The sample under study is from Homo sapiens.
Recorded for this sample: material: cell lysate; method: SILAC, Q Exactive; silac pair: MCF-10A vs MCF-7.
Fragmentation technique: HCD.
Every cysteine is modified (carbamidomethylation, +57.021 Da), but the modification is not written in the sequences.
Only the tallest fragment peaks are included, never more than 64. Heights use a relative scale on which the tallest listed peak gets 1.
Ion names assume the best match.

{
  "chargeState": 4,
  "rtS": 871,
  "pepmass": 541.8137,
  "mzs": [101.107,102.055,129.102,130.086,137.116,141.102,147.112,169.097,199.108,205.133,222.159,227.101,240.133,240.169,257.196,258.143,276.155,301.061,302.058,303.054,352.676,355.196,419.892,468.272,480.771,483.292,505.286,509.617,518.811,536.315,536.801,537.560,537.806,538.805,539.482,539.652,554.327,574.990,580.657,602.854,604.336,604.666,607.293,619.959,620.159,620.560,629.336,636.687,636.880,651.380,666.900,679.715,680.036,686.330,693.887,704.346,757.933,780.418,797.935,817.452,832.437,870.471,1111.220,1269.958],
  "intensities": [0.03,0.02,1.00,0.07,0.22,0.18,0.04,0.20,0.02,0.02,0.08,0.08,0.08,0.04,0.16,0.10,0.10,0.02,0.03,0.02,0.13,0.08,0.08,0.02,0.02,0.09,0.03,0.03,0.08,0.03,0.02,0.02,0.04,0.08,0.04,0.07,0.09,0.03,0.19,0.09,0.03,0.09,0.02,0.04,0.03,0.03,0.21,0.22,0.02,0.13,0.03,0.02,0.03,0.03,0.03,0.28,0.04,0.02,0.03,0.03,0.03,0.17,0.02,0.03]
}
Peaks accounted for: [(147.112, "y(1)+"), (276.155, "y(2)+"), (607.293, "y(5)+"), (704.346, "y(6)+"), (352.676, "y(6)++"), (832.437, "y(7)+"), (480.771, "y(8)++"), (629.336, "y(11)++"), (419.892, "y(11)+++"), (505.286, "y(13)+++"), (870.471, "y(15)++"), (580.657, "y(15)+++"), (604.336, "y(16)+++"), (636.687, "y(17)+++"), (257.196, "b(2)+"), (129.102, "b(2)++"), (651.380, "b(6)+"), (602.854, "b(11)++"), (666.900, "b(12)++"), (130.086, "y(1)-NH3+"), (258.143, "y(2)-H2O+"), (686.330, "y(6)-H2O+"), (240.169, "b(2)-NH3+"), (101.107, "a(1)+"), (537.560, "precursor-NH3++++"), (141.102, "int. PA-CO"), (169.097, "int. PA"), (199.108, "int. PT"), (227.101, "int. PE"), (355.196, "int. PEK"), (483.292, "int. PEKK"), (554.327, "int. PAEKK"), (102.055, "E immonium"), (537.806, "precursor-NH3++++ isotope")]
Peptide matches:
- KKPAPEKKPAEKKPTTEEK (prob. 99%)
Modified residues: none; Formula: C96H166N26O30; Error: -0.3 ppm; Share of listed intensity explained: 75%; Organism: Homo sapiens; Neutral mass: 2163.226 Da